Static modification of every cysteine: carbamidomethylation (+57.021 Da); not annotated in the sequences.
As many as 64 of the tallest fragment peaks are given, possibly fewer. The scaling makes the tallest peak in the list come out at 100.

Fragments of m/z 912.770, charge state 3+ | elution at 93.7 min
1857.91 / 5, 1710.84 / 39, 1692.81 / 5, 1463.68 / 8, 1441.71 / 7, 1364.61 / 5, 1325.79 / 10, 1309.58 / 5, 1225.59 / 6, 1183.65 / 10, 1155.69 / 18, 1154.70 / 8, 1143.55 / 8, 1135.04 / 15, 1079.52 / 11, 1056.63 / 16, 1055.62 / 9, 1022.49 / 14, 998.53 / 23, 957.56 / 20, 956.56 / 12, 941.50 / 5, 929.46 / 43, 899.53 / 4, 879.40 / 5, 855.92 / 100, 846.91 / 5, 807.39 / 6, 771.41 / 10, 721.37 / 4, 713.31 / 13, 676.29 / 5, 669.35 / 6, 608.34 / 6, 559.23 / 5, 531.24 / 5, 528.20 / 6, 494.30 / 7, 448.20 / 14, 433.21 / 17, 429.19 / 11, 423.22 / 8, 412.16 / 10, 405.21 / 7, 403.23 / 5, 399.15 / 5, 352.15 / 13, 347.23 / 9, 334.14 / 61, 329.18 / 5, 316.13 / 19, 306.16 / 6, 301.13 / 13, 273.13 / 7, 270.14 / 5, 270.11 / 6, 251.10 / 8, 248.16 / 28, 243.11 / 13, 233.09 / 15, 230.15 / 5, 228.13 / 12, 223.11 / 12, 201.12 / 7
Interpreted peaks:
y2	248.16
y3	347.23
y4	494.30
y5	608.34
y6	771.41
y8	941.50
y9	998.53
y11	1183.65
y13^2	721.37
y15^2	807.39
y16	1710.84
y16^2	855.92
y17	1857.91
y17^2	929.46
y18^2	1022.49
y19^2	1079.52
y20^2	1143.55
b2	251.10
b3	352.15
b7	879.40
y2-H2O	230.15
y16-H2O	1692.81
y16-H2O^2	846.91
y20-NH3^2	1135.04
b2-H2O	233.09
b3-H2O	334.14
b4-H2O	433.21
b6-NH3	676.29
a2	223.11
TV internal	201.12
VQ internal	228.13
QN internal	243.11
PGD internal	270.11
NW-CO internal	273.13
NW internal	301.13
TVQ internal	329.18
PGDE internal	399.15
QNW internal	429.19
NWF internal	448.20
PGDEE internal	528.20
Call: YSTVQNWFPGDEEGKGGIYNFVTK
Match probability: 99%
Formula: C126H178N30O39
Monoisotopic mass: 2735.2867 Da
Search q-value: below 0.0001
Protein match: Iron-regulated ABC transporter membrane component SufB (Pden_3964, A1B936)
Position in protein: 293-316
Precursor neutral mass: 2735.288 Da
Order taken from the database: Y1-S2, G10-D11, G14-K15, G17-I18, T23-K24

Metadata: Organism(s): Paracoccus denitrificans PD1222. Sample details: strain: PD1222; material: cells; time: mid-exponential phase; extract: SDS lysate, tryptic peptides (SP3). Digest: trypsin. What were the spectra measured on? Q Exactive.